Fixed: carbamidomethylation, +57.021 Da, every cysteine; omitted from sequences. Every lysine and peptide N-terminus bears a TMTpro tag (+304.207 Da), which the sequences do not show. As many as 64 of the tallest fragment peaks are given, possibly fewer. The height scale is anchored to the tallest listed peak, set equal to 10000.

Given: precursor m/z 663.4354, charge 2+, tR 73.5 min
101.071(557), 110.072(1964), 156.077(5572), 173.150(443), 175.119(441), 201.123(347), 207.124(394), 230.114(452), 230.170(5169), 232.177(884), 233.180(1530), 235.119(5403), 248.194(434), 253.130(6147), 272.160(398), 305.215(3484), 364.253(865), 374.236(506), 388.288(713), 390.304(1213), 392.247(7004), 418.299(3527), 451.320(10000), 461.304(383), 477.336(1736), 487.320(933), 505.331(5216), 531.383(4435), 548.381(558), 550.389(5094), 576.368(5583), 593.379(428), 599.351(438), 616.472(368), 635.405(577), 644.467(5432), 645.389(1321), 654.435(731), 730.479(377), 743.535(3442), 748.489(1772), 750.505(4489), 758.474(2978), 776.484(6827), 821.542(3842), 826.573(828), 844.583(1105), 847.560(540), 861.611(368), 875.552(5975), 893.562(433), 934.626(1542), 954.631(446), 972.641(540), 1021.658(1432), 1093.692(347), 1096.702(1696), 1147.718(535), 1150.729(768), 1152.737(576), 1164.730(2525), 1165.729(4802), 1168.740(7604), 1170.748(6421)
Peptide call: SIASLVK (confidence 0.80)
Peak identities: internal-SL = 201.123, internal-IAS = 272.160, tag ion = 305.215, a1 = 364.253, b1 = 392.247, y1 = 451.320, a2 = 477.336, b2-H2O = 487.320, b2 = 505.331, y2 = 550.389, b3 = 576.368, b4-H2O = 645.389, parent-H2O^2 = 654.435, a5 = 748.489, y4 = 750.505, b5-H2O = 758.474, b5 = 776.484, y5 = 821.542, a6 = 847.560, b6 = 875.552, y6 = 934.626

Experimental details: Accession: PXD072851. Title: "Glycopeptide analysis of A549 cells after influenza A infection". Conditions of this sample: organism: Homo sapiens; influenza A virus; strain: A549; material: cells; fraction: F14. The digest was prepared with trypsin. Tandem mass spectra were obtained by HCD.